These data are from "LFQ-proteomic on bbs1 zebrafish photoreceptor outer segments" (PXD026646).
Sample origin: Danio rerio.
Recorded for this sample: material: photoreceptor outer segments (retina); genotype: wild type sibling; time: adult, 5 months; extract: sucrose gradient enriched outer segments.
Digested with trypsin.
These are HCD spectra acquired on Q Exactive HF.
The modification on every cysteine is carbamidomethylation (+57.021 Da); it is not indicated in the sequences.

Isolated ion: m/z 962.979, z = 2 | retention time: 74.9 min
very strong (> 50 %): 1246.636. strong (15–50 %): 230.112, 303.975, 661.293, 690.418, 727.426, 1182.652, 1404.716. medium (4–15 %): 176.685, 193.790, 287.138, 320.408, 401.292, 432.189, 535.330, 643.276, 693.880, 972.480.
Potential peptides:
1. TQGYAGTPGFM(+15.99)APELLQK, 90%
Mods: oxidation on M11
Molecular formula: C86H133N21O27S
Theoretical neutral mass: 1923.9400 Da
Explained intensity: 61%
Backbone bonds with an ion: 5 of 17
Organism: Danio rerio
Observed mass: 1923.943 Da
Order not shown by the fragments: T1-Q2, Y4-A5, G6-T7, P8-A12, P13-K18
Fragment ions:
- y11, 1246.636
- y13, 1404.716
- y11-CH4SO, 1182.652
- y6, 727.426
- b2, 230.112
- b7-H2O, 661.293
- b4-H2O, 432.189
- b3, 287.138